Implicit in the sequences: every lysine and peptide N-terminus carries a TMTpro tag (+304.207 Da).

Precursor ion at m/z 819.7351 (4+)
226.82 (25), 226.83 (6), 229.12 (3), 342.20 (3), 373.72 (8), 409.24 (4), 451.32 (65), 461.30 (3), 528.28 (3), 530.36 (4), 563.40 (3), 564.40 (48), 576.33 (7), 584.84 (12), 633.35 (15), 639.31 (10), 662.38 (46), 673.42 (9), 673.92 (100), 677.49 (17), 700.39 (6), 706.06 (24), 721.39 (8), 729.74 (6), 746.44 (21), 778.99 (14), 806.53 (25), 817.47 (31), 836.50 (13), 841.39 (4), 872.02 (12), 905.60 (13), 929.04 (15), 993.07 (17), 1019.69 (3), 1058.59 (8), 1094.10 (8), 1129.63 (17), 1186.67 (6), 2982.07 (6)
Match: AAEGIAPKPLDANQMAALVELLK [secure, 99%]
Formula: C129[13C]21H254N30[15N]6O41S; Calculated monoisotopic mass: 3274.9145 Da; Error: -1.0 ppm; Matched intensity: 72%; Bonds covered: 18 of 22; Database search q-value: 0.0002; Observed mass: 3274.911 Da
Marked peaks:
* 229.12 = internal-LD
* 342.20 = internal-LVE
* 451.32 = y1
* 530.36 = internal-PK
* 564.40 = y2
* 576.33 = b3
* 633.35 = b4
* 639.31 = internal-PLDANQ
* 673.92 = b8²⁺
* 677.49 = y3
* 746.44 = b5
* 778.99 = b10²⁺
* 806.53 = y4
* 817.47 = b6
* 836.50 = b11²⁺
* 872.02 = b12²⁺
* 905.60 = y5
* 929.04 = b13²⁺
* 993.07 = b14²⁺
* 1058.59 = b15²⁺
* 1094.10 = b16²⁺
* 1129.63 = b17²⁺

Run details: Proteins were digested with trypsin. Data were collected on Orbitrap Fusion Lumos.